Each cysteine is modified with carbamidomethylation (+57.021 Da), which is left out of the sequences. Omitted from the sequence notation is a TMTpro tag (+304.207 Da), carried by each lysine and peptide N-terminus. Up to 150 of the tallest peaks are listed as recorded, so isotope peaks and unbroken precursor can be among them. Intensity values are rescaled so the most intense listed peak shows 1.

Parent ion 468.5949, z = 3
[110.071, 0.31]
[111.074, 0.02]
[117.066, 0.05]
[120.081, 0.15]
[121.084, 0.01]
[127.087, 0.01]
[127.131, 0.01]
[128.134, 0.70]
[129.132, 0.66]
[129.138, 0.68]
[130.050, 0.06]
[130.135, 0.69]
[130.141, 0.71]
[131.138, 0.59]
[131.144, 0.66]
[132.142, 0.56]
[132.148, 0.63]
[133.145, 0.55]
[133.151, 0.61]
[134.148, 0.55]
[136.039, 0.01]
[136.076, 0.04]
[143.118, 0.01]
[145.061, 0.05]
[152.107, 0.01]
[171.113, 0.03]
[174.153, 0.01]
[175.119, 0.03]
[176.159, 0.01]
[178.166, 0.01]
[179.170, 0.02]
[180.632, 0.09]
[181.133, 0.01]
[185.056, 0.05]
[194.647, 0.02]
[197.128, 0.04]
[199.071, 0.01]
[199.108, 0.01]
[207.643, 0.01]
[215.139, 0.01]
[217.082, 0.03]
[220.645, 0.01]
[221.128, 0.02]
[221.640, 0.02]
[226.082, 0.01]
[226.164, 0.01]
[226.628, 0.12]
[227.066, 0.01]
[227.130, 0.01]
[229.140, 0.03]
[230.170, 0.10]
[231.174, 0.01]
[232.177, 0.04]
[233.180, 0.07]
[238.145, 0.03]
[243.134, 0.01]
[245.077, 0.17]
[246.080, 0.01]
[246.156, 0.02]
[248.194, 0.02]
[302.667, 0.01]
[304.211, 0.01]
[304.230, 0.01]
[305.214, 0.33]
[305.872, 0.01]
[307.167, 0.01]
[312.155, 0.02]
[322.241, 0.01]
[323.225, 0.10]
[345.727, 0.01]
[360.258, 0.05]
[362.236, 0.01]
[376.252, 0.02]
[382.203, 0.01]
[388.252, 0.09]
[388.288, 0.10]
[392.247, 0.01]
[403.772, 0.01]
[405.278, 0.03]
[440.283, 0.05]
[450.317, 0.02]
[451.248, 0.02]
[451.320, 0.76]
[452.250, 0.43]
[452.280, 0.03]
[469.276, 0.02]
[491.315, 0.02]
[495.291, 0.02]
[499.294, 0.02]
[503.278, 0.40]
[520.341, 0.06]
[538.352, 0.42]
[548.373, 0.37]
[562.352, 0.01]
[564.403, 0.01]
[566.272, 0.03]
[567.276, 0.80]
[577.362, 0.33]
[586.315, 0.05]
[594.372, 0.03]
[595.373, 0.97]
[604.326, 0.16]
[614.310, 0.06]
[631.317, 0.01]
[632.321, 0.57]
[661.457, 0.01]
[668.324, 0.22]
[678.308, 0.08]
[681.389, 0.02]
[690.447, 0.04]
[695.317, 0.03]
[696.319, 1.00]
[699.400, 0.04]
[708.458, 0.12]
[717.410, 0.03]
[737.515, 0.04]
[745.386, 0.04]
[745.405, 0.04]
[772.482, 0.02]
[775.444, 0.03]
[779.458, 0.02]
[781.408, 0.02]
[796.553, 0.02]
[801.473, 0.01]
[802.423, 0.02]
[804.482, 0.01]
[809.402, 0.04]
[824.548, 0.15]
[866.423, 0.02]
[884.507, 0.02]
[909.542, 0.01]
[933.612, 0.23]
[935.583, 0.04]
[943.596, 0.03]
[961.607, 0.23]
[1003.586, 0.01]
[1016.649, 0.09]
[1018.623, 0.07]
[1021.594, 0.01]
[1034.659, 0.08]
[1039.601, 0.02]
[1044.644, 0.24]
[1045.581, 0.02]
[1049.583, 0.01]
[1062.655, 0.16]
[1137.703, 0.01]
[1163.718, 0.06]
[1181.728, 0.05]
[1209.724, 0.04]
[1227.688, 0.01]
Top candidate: M[+15.9949]DELGSK (prob. 99%)
Matched intensity: 75% | Observed mass: 1402.763 Da
Identified fragments: 117.066 = int. GS-CO, 127.131 = reporter, 128.134 = reporter, 129.132 = reporter, 129.138 = reporter, 130.135 = reporter, 130.141 = reporter, 131.138 = reporter, 131.144 = reporter, 132.142 = reporter, 132.148 = reporter, 133.145 = reporter, 133.151 = reporter, 134.148 = reporter, 143.118 = int. LG-CO, 145.061 = int. GS, 171.113 = int. LG, 215.139 = int. EL-CO, 217.082 = int. DE-CO, 226.164 = y1++, 227.066 = int. DE-H2O, 243.134 = int. EL, 245.077 = int. DE, 246.080 = int. DE iso1, 305.214 = intact tag, 345.727 = y4-H2O++, 451.320 = y1, 452.250 = b1, 503.278 = b2-CH4SO, 520.341 = y2-H2O, 538.352 = y2, 567.276 = b2, 577.362 = y3-H2O, 595.373 = y3, 632.321 = b3-CH4SO, 668.324 = a3, 678.308 = b3-H2O, 690.447 = y4-H2O, 696.319 = b3, 708.458 = y4, 745.405 = b4-CH4SO, 781.408 = a4, 802.423 = b5-CH4SO, 809.402 = b4, 866.423 = b5

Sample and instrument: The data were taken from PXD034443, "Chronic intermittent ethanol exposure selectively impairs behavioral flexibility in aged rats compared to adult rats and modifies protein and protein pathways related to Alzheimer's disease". The origin of the sample is Rattus norvegicus. Conditions of this sample: material: hippocampus; time: aged (70 weeks old at start); tmt mix: ethanol gavage and water gavage rats; fraction: 24. The protease used was trypsin. Instrument of acquisition: Q Exactive HF.